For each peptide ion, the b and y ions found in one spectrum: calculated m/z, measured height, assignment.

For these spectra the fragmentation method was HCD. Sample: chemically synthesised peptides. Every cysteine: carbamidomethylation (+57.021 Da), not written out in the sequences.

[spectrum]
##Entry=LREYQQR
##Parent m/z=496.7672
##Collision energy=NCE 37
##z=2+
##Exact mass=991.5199
# mass, Int., annotation
175.119, 61, y_1
270.192, 18, b_2
431.236, 17, y_3
440.225, 13, y_6^2
594.299, 30, y_4
723.342, 100, y_5

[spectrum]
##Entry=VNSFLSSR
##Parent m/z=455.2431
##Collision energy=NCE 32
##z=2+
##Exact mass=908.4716
# mass, Int., annotation
175.119, 12, y_1
214.119, 39, b_2
231.637, 1, y_4^2
262.151, 7, y_2
301.151, 10, b_3
305.171, 1, y_5^2
348.687, 1, y_6^2
349.183, 48, y_3
405.709, 1, y_7^2
448.219, 1, b_4
462.267, 82, y_4
561.303, 1, b_5
609.336, 36, y_5
648.335, 1, b_6
696.367, 100, y_6
810.410, 42, y_7

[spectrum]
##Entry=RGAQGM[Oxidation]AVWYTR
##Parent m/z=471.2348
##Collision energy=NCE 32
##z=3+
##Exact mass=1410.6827
# mass, Int., annotation
175.119, 11, y_1
207.116, 4, b_4^2
214.130, 1, b_2
235.627, 7, b_5^2
276.167, 7, y_2
285.167, 2, b_3
309.145, 19, b_6^2
313.158, 1, y_4^2
344.663, 3, b_7^2
362.692, 1, y_5^2
413.226, 5, b_4
439.230, 27, y_3
470.247, 48, b_5
487.237, 1, b_9^2
564.269, 1, y_9^2
617.282, 28, b_6
619.293, 1, b_11^2
625.309, 100, y_4
688.320, 33, b_7
724.378, 17, y_5
787.388, 6, b_8
795.415, 14, y_6
973.467, 1, b_9
999.472, 1, y_8

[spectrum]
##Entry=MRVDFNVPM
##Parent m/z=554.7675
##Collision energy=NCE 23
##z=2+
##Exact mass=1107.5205
# mass, Int., annotation
150.058, 1, y_1
247.111, 100, y_2
346.180, 2, y_3
382.181, 3, b_6^2
431.716, 4, b_7^2
480.242, 1, b_8^2
502.244, 1, b_4
649.313, 1, b_5
763.356, 11, b_6
862.424, 100, b_7

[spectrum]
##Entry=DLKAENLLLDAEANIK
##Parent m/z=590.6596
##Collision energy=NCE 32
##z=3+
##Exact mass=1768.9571
# mass, Int., annotation
147.113, 9, y_1
229.118, 21, b_2
260.197, 10, y_2
323.182, 1, y_6^2
336.172, 7, b_6^2
357.213, 10, b_3
374.240, 18, y_3
380.695, 1, y_7^2
392.714, 9, b_7^2
428.250, 4, b_4
437.237, 4, y_8^2
445.277, 33, y_4
449.256, 4, b_8^2
493.779, 1, y_9^2
505.798, 1, b_9^2
557.293, 17, b_5
563.311, 1, b_10^2
574.320, 26, y_5
607.343, 1, y_11^2
645.357, 51, y_6
663.351, 1, b_12^2
671.336, 57, b_6
707.383, 1, y_13^2
760.384, 100, y_7
771.430, 1, y_14^2
784.420, 80, b_7
812.433, 1, b_15^2
873.468, 81, y_8
897.504, 22, b_8
986.552, 7, y_9
1010.588, 1, b_9
1125.615, 1, b_10

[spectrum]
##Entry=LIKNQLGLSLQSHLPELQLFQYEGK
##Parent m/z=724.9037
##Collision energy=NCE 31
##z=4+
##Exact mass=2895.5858
# mass, Int., annotation
147.113, 13, y_1
204.134, 31, y_2
227.175, 16, b_2
333.177, 22, y_3
355.270, 3, b_3
384.242, 4, b_7^2
386.187, 11, y_6^2
442.729, 3, y_7^2
469.313, 6, b_4
484.300, 9, b_9^2
496.240, 52, y_4
591.340, 4, b_16^3
597.372, 14, b_5
624.299, 37, y_5
710.456, 8, b_6
716.917, 12, b_13^2
767.477, 16, b_7
771.367, 100, y_6
801.420, 3, y_13^2
844.936, 3, y_14^2
855.479, 3, b_22^3
880.561, 6, b_8
884.451, 69, y_7
886.507, 68, b_16^2
890.813, 3, y_23^3
908.965, 4, y_15^2
943.049, 28, b_17^2
965.507, 9, y_16^2
1007.078, 21, b_18^2
1009.023, 8, y_17^2
1012.510, 16, y_8
1065.565, 2, y_18^2
1094.076, 5, y_19^2
1351.689, 20, y_11
1432.827, 3, b_13
1545.911, 7, b_14